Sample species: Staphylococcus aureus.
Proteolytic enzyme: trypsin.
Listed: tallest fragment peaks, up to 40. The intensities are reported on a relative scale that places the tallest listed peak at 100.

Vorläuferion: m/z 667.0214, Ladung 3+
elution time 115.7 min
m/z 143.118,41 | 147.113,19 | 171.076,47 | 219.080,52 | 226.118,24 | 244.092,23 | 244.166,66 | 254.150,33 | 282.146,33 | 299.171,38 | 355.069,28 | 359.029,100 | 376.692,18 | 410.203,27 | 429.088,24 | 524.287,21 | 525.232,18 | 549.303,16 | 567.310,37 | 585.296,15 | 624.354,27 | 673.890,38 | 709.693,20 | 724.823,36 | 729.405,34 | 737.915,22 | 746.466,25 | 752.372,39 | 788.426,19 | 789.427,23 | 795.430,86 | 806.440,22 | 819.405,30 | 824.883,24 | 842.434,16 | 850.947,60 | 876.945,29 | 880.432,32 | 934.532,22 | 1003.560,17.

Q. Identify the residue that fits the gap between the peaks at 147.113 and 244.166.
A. The match is proline (P): gap 97.053, residue mass 97.053.

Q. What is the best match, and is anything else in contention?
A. [Gln->pyro-Glu]-QGLQDQVEALKEKGFTPK - confident

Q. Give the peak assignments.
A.
ion	m/z
y1	147.113
int QD	244.092
y2	244.166
a3	254.150
b3	282.146
int GLQ	299.171
b4	410.203
b5	525.232
y5	549.303
y11²⁺	624.354
y12²⁺	673.890
y13-NH3²⁺	729.405
y13²⁺	737.915
y7-H2O	788.426
y14²⁺	795.430
y7	806.440
b15-NH3²⁺	819.405
y15-NH3²⁺	850.947
y8	934.532